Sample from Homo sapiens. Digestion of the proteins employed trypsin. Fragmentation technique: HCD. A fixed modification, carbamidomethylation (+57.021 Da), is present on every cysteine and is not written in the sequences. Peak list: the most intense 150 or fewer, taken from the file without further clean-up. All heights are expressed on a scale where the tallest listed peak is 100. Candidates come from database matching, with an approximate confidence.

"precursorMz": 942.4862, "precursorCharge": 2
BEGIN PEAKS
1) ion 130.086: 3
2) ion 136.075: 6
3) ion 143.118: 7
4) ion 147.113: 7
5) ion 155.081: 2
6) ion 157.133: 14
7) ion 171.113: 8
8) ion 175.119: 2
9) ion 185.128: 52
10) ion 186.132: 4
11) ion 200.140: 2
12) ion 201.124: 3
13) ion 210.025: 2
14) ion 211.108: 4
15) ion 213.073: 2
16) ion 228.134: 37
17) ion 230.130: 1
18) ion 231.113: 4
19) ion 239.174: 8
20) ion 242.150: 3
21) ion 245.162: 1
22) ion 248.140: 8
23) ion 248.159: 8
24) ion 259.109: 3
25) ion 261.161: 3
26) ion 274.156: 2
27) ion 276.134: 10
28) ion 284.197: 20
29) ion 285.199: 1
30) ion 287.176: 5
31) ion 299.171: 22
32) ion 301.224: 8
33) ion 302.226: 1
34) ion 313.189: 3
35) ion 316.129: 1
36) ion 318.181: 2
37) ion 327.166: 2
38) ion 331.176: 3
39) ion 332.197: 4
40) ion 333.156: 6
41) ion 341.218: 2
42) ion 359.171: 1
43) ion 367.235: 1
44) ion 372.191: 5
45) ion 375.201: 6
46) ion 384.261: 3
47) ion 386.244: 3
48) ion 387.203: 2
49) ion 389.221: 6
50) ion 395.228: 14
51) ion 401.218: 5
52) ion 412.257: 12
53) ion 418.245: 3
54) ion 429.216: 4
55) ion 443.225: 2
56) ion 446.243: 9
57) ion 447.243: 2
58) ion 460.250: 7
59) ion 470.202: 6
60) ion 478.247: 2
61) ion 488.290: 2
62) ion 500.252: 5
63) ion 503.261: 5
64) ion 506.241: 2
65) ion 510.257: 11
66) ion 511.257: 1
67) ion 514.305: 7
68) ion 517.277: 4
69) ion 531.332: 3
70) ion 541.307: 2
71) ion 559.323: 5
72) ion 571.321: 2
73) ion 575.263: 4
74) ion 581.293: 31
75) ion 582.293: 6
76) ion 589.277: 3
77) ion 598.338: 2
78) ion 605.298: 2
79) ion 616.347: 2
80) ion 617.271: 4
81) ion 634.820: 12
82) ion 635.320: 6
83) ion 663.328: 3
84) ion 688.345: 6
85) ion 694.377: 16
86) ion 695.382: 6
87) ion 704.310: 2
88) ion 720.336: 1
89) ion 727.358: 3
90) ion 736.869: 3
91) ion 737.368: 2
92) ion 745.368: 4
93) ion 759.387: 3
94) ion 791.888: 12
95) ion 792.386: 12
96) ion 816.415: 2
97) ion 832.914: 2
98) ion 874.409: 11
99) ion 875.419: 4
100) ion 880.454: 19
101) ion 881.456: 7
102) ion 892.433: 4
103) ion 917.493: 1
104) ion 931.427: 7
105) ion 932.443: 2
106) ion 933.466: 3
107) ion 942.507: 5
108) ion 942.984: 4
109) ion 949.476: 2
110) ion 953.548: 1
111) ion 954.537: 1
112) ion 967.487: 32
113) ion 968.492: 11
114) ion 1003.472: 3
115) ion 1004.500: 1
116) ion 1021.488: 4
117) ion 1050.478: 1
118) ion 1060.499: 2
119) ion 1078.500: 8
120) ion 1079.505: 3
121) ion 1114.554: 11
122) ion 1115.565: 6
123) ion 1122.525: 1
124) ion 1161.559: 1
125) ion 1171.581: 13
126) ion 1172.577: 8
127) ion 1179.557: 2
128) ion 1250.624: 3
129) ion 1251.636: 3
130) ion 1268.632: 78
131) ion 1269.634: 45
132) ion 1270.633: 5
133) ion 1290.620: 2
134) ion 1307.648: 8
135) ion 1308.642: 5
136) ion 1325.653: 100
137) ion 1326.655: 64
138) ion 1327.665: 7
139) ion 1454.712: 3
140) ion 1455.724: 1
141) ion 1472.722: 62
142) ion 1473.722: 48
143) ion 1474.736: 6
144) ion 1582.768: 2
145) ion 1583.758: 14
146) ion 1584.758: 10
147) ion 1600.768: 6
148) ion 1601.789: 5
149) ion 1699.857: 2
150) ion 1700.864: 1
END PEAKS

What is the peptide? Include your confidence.
IAVQFGPGFSWIAN(+0.98)FTK
Posterior probability: 0.99

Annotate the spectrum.
130.086: y1-NH3+ | 143.118: int AV-CO | 147.113: y1+ | 155.081: int GP | 157.133: a2+ | 171.113: int AV | 185.128: b2+ | 186.132: b2+ isotope | 200.140: int VQ-CO | 228.134: int VQ | 248.140: int QF-CO | 248.159: y2+ | 276.134: int QF | 284.197: b3+ | 285.199: b3+ isotope | 299.171: int AVQ | 333.156: int QFG | 359.171: int FGPG | 375.201: int VQF | 384.261: a4+ | 387.203: int SWI | 395.228: y3+ | 412.257: b4+ | 446.243: int AVQF | 447.243: int AVQF isotope | 510.257: y4+ | 511.257: y4+ isotope | 531.332: a5+ | 559.323: b5+ | 575.263: int PGFSW | 581.293: y5+ | 582.293: y5+ isotope | 598.338: b6-H2O+ | 616.347: b6+ | 634.820: y11++ | 635.320: y11++ isotope | 663.328: y12++ | 688.345: int PGFSWI | 694.377: y6+ | 695.382: y6+ isotope | 736.869: y13++ | 737.368: y13++ isotope | 791.888: y14-H2O++ | 792.386: y14-NH3++ | 880.454: y7+ | 881.456: y7+ isotope | 917.493: b9+ | 949.476: y8-H2O+ | 967.487: y8+ | 968.492: y8+ isotope | 1114.554: y9+ | 1115.565: y9+ isotope | 1171.581: y10+ | 1172.577: y10+ isotope | 1250.624: y11-H2O+ | 1251.636: y11-H2O+ isotope | 1268.632: y11+ | 1269.634: y11+ isotope | 1270.633: y11+ 2nd isotope | 1307.648: y12-H2O+ | 1308.642: y12-H2O+ isotope | 1325.653: y12+ | 1326.655: y12+ isotope | 1327.665: y12+ 2nd isotope | 1454.712: y13-H2O+ | 1455.724: y13-H2O+ isotope | 1472.722: y13+ | 1473.722: y13+ isotope | 1474.736: y13+ 2nd isotope | 1582.768: y14-H2O+ | 1583.758: y14-NH3+ | 1584.758: y14-NH3+ isotope | 1600.768: y14+ | 1699.857: y15+ | 1700.864: y15+ isotope

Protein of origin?
Lysosome-associated membrane glycoprotein 2 (LAMP2, P13473), residues 88 to 104.